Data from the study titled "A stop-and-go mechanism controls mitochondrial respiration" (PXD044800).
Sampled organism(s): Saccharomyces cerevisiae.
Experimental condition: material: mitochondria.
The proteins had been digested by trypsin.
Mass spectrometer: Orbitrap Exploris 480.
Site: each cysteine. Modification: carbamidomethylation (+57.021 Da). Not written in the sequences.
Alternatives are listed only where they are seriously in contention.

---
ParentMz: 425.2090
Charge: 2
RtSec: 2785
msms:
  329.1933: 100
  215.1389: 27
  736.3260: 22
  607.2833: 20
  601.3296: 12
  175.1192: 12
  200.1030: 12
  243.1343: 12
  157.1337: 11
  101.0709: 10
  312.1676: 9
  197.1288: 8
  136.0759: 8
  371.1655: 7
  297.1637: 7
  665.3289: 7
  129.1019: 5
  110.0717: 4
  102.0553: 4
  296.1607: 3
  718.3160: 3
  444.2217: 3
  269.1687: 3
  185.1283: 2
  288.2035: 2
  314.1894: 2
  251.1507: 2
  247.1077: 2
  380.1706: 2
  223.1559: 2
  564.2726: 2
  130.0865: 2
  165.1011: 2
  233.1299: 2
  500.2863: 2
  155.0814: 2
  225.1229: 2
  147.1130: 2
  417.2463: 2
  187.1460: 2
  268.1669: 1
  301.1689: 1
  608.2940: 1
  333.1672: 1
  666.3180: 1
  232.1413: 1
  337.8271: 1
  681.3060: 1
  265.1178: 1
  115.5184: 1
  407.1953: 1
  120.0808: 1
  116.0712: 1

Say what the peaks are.
175.12 [y_1], 232.14 [y_2], 329.19 [y_3], 444.22 [y_4], 607.28 [y_5], 736.33 [y_6], 243.13 [b_2], 312.17 [y_3-17], 718.32 [y_6-18], 225.12 [b_2-18], 215.14 [a_2], 155.08 [internal PG], 102.06 [imm E], 136.08 [imm Y]

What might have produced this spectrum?
* IEYDPGR 99%

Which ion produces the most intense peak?
Ion y_3 is the peak at m/z 329.1933: the last 3 residues (PGR), charge 1+.

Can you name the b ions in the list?
b2.

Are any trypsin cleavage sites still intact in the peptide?
Zero.